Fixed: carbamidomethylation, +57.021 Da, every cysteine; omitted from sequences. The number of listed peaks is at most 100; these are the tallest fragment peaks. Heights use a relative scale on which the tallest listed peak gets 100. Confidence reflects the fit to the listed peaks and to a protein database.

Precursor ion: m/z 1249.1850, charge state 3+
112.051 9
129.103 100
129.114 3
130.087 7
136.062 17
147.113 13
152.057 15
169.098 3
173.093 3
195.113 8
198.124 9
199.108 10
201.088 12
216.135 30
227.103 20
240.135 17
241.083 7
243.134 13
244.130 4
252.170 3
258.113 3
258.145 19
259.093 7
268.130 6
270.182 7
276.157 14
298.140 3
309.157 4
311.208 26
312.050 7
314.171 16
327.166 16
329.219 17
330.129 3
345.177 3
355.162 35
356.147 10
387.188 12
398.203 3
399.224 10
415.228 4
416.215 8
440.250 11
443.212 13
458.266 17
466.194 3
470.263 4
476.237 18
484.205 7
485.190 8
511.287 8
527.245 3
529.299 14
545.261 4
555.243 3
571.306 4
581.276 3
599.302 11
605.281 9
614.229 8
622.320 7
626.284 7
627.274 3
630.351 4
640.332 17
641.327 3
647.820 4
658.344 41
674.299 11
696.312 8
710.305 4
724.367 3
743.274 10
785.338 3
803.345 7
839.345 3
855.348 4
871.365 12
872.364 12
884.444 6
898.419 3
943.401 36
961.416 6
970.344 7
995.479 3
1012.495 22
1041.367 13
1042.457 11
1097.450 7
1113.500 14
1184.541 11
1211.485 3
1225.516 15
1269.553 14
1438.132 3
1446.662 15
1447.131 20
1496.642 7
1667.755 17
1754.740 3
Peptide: SKLEAEPEQPEEEEEKPEQEAAVAS(+79.97)ES(+79.97)EAEEK
Confidence in the match: 0.99
Other candidates: -
Modifications: phosphorylation on S25 and phosphorylation on S27 | Precursor mass error: -0.2 ppm | From protein: DNA-directed RNA polymerase subunit (NCU07166, Q1K5X0) | Residues: 67-98 | Observed mass: 3744.533 Da | Residues the ladder does not order: S1-K2, P7-E8, P10-S27, A29-E30
Peak labels: 147.113 = y1, 276.157 = y2, 476.237 = y4, 605.281 = y5, 216.135 = b2, 329.219 = b3, 458.266 = b4, 529.299 = b5, 658.344 = b6, 884.444 = b8, 1012.495 = b9, 129.103 = y1-18, 130.087 = y1-17, 258.145 = y2-18, 387.188 = y3-18, 674.299 = y6-98, 803.345 = y7-98, 970.344 = y8-98, 1211.485 = y11-98, 198.124 = b2-18, 199.108 = b2-17, 311.208 = b3-18, 440.250 = b4-18, 511.287 = b5-18, 640.332 = b6-18, 995.479 = b9-17, 630.351 = a6, 298.140 = int AEP, 314.171 = int LEA, 330.129 = int EAE, 355.162 = int PEQ, 356.147 = int EPE, 443.212 = int LEAE, 484.205 = int EPEQ, 485.190 = int PEEE, 555.243 = int PEQEA, 614.229 = int PEEEE, 626.284 = int PEQEAA, 710.305 = int PEQPEE, 743.274 = int PEEEEE

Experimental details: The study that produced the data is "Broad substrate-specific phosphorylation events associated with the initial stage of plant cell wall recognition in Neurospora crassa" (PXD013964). In terms of species, the sample is from Neurospora crassa. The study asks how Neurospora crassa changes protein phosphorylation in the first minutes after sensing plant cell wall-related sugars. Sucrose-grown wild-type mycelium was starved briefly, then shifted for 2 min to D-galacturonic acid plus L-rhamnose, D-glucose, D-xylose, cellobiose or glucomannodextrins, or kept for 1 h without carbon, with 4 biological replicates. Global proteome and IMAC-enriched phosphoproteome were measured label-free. Sample conditions: strain: FGSC 2489; genotype: wild type; medium: Vogel's salts, pre-grown on 2% sucrose; treatment: D-xylose; dose: 2 mM; time: 2 minute; extract: IMAC phosphopeptide enrichment. For digestion, trypsin was used. Acquired on Q Exactive.